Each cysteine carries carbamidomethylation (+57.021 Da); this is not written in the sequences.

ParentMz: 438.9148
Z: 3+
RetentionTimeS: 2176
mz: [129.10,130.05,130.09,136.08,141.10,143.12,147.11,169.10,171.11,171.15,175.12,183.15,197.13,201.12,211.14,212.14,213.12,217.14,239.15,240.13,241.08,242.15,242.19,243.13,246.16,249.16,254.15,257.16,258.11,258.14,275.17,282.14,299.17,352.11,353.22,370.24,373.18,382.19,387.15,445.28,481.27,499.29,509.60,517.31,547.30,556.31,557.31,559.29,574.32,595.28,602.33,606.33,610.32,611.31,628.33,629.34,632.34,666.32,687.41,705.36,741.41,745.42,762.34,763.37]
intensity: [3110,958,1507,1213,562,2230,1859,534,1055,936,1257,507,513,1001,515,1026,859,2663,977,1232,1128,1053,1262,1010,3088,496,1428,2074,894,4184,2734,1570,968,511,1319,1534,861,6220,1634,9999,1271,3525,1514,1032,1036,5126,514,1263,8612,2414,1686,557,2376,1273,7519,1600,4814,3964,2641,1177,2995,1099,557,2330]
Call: KLQEELEGIQK
Estimated confidence: confident
Not ruled out: none in contention
Modifications: none; Molecular formula: C57H99N15O20; Monoisotopic mass: 1313.7191 Da; Error: +2.7 ppm; Bonds covered: 8 of 10; Protein match: Scavenger receptor class A member 3 (SCARA3, Q6AZY7); Measured neutral mass: 1313.723 Da; Stretches of unproven order: K1-L2, G8-I9
Peak assignments:
129.10 y_1-H2O
130.09 y_1-NH3
143.12 GI-CO internal
147.11 y_1
171.11 GI internal
242.15 LQ internal
242.19 b_2
243.13 EL internal
257.16 y_2-H2O
258.11 QE internal
258.14 y_2-NH3
275.17 y_2
299.17 GIQ internal
353.22 b_3-NH3
370.24 b_3
387.15 QEE internal
445.28 y_4
481.27 b_4-H2O
499.29 b_4
556.31 y_5-H2O
574.32 y_5
610.32 b_5-H2O
611.31 b_5-NH3
628.33 b_5
687.41 y_6
741.41 b_6

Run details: This sample is of Homo sapiens origin. Enzyme: trypsin. Peptides were fragmented with HCD.